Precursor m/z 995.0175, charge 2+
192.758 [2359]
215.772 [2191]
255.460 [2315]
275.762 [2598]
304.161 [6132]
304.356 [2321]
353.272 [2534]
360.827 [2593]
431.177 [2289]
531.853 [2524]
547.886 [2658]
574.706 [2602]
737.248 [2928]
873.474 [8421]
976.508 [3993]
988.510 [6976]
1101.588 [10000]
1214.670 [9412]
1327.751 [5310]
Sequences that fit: {"EGNFDVLIIDSAPTGTALR": "90%"}
Modifications: none | Molecular formula: C87H141N23O30 | Calculated mass: 1988.0215 Da | Source protein: arsenite-transporting ATPase (CT2070, Q8KAT5) | Order taken from the database: E1-V6, S11-R19
Identified fragments: 873.47 (y9) | 988.51 (y10) | 1101.59 (y11) | 1214.67 (y12) | 1327.75 (y13)

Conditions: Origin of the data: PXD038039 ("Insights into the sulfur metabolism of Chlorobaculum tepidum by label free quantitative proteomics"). Sample source (organism): Chlorobaculum tepidum TLS. Experimental condition: material: whole cell lysate; time: 40 hours post incubation. The enzyme used for digestion was trypsin. The experiment used HCD for fragmentation.